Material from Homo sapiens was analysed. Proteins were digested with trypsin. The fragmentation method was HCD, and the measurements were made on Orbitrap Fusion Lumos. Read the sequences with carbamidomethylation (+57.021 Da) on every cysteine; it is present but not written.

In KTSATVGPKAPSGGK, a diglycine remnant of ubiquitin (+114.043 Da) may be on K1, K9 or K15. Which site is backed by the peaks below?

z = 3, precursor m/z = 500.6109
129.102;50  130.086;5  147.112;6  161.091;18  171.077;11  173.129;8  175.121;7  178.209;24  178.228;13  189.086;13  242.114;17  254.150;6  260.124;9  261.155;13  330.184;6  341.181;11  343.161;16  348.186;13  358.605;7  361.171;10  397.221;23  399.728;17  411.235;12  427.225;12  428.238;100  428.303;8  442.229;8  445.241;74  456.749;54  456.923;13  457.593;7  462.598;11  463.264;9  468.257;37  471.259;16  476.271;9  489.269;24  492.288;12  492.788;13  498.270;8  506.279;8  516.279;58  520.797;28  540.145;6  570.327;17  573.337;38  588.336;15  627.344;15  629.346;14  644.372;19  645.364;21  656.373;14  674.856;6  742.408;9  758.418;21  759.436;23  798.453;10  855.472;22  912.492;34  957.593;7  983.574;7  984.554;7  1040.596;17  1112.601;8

Checked against y4 at 348.186, y5 at 445.241 and y6 at 516.279: K9 fits, no fit for K15. K9, not K1, is consistent with y8++ at 428.238, y9++ at 456.749 and y9 at 912.492. The modification sits at K9, so the peptide is KTSATVGPK(+114.04)APSGGK.

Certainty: secure, 99%
Ion assignments:
ion	m/z
y1-H2O	129.102
y1-NH3	130.086
y1	147.112
int(TS-CO)	161.091
int(TS-H2O)	171.077
int(TS)	189.086
int(PSG)	242.114
int(VGP)	254.150
int(TSA)	260.124
y3	261.155
y4-H2O	330.184
y4	348.186
int(TSAT)	361.171
int(GPK(+114.04))	397.221
int(PK(+114.04)A)	411.235
y5-H2O	427.225
y8++	428.238
y5	445.241
y9++	456.749
int(GPK(+114.04)A)	468.257
b5-H2O	471.259
b5	489.269
y6-H2O	498.270
y10++	506.279
y6	516.279
b6-H2O	570.327
b6	588.336
b7-H2O	627.344
b7	645.364
b8	742.408
y7	758.418
y8	855.472
y9	912.492
b9	984.554
y11	1112.601